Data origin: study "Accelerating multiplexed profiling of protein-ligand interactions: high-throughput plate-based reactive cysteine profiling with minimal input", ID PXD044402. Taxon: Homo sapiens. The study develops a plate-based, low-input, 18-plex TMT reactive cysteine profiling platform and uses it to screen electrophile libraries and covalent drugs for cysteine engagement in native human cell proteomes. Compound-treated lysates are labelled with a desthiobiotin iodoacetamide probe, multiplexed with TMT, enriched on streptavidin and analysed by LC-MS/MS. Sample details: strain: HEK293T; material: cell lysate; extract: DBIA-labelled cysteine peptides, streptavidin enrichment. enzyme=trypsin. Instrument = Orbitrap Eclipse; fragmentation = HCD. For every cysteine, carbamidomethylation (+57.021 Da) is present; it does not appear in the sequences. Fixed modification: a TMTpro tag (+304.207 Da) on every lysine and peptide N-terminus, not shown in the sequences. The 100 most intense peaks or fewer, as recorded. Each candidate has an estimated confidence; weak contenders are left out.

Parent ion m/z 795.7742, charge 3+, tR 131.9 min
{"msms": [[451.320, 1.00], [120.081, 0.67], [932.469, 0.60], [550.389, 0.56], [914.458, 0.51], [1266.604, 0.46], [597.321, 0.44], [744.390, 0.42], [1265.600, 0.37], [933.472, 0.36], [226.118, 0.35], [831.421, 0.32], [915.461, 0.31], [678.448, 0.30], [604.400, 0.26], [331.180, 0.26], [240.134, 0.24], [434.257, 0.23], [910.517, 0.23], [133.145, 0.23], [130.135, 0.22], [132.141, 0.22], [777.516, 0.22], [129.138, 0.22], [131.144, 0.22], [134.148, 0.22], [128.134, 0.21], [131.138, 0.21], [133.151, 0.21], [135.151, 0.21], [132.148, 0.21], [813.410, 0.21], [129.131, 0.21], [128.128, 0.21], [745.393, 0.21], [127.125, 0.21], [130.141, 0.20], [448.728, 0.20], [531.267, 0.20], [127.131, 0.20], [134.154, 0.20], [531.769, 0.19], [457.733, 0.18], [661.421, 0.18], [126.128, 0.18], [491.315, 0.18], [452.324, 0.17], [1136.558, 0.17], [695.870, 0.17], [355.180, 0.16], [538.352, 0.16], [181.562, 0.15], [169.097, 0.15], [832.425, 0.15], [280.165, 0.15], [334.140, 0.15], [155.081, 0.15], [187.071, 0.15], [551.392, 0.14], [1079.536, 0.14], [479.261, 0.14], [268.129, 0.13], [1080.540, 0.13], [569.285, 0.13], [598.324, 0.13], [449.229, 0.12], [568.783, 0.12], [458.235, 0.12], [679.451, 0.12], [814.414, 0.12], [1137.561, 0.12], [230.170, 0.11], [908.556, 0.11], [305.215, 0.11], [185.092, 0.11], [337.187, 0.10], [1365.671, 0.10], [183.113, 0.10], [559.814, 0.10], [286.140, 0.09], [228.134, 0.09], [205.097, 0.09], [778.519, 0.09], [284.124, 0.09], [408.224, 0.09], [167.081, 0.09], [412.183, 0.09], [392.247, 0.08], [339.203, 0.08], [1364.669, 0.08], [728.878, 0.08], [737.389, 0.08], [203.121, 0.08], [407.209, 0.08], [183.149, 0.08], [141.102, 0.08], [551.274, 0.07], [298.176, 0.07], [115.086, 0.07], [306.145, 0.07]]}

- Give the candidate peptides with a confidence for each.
  EYFSTFGEVLMVQVK (almost certain, 99%)

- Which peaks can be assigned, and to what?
  451.32 y1+ | 550.39 y2+ | 678.45 y3+ | 777.52 y4+ | 908.56 y5+ | 434.26 b1+ | 597.32 b2+ | 744.39 b3+ | 831.42 b4+ | 932.47 b5+ | 1079.54 b6+ | 1136.56 b7+ | 1265.60 b8+ | 1364.67 b9+ | 661.42 y3-NH3+ | 813.41 b4-H2O+ | 914.46 b5-H2O+ | 187.07 internal-GE | 205.10 internal-FG | 228.13 internal-VQ | 268.13 internal-GEV-H2O | 286.14 internal-GEV | 306.15 internal-TFG | 334.14 internal-FGE | 120.08 imm(F) | 305.22 whole tag | 126.13 reporter ion | 127.13 reporter ion | 127.13 reporter ion | 128.13 reporter ion | 128.13 reporter ion | 129.13 reporter ion | 129.14 reporter ion | 130.14 reporter ion | 130.14 reporter ion | 131.14 reporter ion | 131.14 reporter ion | 132.14 reporter ion | 132.15 reporter ion | 133.15 reporter ion | 133.15 reporter ion | 134.15 reporter ion | 134.15 reporter ion | 135.15 reporter ion | 452.32 y1+ M+1 | 551.39 y2+ M+1 | 598.32 b2+ M+1 | 679.45 y3+ M+1 | 745.39 b3+ M+1 | 778.52 y4+ M+1 | 814.41 b4-H2O+ M+1 | 832.43 b4+ M+1 | 915.46 b5-H2O+ M+1 | 933.47 b5+ M+1 | 1080.54 b6+ M+1 | 1137.56 b7+ M+1 | 1266.60 b8+ M+1 | 1365.67 b9+ M+1

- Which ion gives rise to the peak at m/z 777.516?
  Peak at m/z 777.516, assigned y4+: the last 4 residues (VQVK), charge 1+.

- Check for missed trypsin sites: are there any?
  The peptide contains none.

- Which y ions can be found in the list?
  y1, y2, y3, y4 and y5.